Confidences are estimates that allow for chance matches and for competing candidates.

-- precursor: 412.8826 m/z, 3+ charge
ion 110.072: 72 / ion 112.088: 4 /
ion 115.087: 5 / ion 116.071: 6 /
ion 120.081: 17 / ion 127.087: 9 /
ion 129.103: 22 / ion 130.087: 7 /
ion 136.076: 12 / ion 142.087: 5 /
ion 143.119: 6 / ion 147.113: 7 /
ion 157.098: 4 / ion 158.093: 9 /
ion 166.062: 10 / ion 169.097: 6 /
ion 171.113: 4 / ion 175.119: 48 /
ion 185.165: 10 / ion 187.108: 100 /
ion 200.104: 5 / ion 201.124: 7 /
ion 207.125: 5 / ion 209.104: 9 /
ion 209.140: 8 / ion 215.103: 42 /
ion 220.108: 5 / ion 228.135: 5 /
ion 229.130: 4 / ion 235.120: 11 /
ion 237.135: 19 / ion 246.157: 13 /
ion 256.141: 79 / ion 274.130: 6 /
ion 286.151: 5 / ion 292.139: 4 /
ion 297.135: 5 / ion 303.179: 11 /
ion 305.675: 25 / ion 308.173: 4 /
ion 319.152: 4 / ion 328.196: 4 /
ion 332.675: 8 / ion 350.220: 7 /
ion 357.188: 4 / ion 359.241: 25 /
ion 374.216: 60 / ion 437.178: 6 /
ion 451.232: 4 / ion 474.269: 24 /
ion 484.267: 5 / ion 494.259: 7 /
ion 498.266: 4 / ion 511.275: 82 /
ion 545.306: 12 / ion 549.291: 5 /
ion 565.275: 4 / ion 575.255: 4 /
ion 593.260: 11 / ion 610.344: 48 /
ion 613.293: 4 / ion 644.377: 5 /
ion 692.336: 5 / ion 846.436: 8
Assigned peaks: 175.12: y1, 246.16: y2, 359.24: y3, 474.27: y4, 545.31: y5, 644.38: y6, 846.44: y8, 157.10: b2, 297.14: b6 2+, 692.34: b7, 158.09: y1-NH3, 229.13: y2-NH3, 575.26: b6-H2O, 129.10: a2, 292.14: internal GPH, 437.18: internal PHSD, 110.07: imm H, 112.09: imm R-NH3
Best match: VGPHSDVADLAR, 99%
Mods: none
Calculated mass: 1235.6258 Da
Matched intensity: 28%
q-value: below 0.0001
Protein: Ornithine carbamoyltransferase, mitochondrial (arg-12, Q1K5I2)
Species: Neurospora crassa
Neutral mass: 1235.626 Da
Order taken from the database: V1-G2, P3-H4, S5-D6

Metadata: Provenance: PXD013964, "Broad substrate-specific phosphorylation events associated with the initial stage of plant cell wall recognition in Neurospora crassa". The analysed material came from Neurospora crassa. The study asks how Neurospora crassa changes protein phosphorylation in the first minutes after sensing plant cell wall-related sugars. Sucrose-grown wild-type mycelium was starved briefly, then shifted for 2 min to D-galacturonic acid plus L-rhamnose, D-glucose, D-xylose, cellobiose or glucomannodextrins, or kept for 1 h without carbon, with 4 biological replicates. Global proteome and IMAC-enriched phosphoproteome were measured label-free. Conditions of this sample: strain: FGSC 2489; genotype: wild type; medium: Vogel's salts, pre-grown on 2% sucrose; treatment: D-xylose; dose: 2 mM; time: 2 minute. Proteolysis: trypsin. Instrument = Q Exactive.